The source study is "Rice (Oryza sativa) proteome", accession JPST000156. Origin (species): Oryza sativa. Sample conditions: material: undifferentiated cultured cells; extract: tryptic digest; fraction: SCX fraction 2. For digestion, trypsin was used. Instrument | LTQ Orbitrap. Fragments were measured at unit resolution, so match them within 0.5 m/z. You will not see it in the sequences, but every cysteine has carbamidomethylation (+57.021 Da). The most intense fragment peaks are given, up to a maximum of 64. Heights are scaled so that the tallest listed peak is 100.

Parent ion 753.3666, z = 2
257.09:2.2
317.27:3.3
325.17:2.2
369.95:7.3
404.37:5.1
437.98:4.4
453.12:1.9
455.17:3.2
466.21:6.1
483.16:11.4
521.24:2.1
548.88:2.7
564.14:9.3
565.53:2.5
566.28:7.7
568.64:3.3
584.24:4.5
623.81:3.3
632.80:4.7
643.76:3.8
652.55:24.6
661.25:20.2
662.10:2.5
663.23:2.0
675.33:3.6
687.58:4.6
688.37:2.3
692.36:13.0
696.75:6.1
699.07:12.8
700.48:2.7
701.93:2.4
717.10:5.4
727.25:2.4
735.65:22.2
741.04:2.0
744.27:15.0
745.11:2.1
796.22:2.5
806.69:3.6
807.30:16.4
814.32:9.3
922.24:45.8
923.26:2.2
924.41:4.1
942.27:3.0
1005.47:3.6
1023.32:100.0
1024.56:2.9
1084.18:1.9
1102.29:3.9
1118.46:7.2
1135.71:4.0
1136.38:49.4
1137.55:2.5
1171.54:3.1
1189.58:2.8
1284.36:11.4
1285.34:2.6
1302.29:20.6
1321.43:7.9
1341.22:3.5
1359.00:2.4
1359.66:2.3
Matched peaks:
317.27: y3
369.95: b4
455.17: a5
466.21: b5-NH3
483.16: b5
564.14: y5
566.28: b6-H2O
568.64: y10^2
584.24: b6
632.80: y11^2
661.25: y12^2
675.33: y6-NH3
692.36: y6
696.75: y13^2
699.07: b7
744.27: prec-H2O^2
796.22: b8-H2O
807.30: y7
814.32: b8
922.24: y8
923.26: y8+i
924.41: b9-H2O
942.27: b9
1023.32: y9
1084.18: b10-H2O
1102.29: b10
1118.46: y10-H2O
1136.38: y10
1137.55: y10+i
1189.58: b11
1284.36: b12-H2O
1302.29: b12
1321.43: y12
1359.66: b13
Possible identities:
1. LAGQLTDDQCSLGK [near certain]
Molecular formula: C61H104N18O24S; Monoisotopic mass: 1504.7192 Da; Precursor error: -0.3 ppm; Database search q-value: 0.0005; Order not fixed by the main ion series: none